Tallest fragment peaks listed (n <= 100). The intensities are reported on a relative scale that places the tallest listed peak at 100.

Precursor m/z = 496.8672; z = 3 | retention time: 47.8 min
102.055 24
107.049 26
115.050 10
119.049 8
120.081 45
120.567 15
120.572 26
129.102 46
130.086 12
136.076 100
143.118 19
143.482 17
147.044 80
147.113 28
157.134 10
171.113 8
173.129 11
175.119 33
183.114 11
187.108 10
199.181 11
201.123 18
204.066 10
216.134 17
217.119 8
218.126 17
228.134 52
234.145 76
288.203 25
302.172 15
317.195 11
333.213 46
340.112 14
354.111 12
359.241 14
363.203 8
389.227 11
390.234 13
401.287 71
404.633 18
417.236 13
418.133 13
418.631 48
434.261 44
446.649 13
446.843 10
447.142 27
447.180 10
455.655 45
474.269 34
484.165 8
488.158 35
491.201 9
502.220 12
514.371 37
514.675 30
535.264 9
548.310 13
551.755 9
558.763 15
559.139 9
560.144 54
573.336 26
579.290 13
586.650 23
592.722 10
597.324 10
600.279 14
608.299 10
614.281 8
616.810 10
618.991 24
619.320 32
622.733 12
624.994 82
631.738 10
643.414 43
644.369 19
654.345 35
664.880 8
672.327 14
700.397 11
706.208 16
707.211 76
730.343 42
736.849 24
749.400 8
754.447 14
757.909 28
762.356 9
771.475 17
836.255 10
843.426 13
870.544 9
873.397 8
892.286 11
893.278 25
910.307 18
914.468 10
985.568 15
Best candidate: GGLYDFEGYTVSK with an iron(III) ion in place of three protons (+52.911 Da) (unlocalised)
How sure: very likely, 90%
Protein's organism: Caenorhabditis elegans | Observed mass: 1487.580 Da
Peak assignments:
mz,ion
136.08,immonium Y
234.15,y_2+
228.13,b_3+
333.21,y_3+
129.10,y_1-H2O+
120.08,immonium F
434.26,y_4+
654.35,y_6+
147.11,y_1+
102.06,immonium E
216.13,y_2-H2O+
706.21,b_6+
417.24,y_4-NH3+
130.09,y_1-NH3+
597.32,y_5+
115.05,b_2+
559.14,b_5+
217.12,y_2-NH3+

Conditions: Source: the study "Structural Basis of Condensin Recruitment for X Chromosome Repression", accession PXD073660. The sample was prepared from Caenorhabditis elegans. Conditions of this sample: treatment: BS3 cross-linking; dose: 0.5 mM BS3; extract: in-gel trypsin digest of cross-linked bands. Protease: trypsin. Run on Orbitrap Ascend.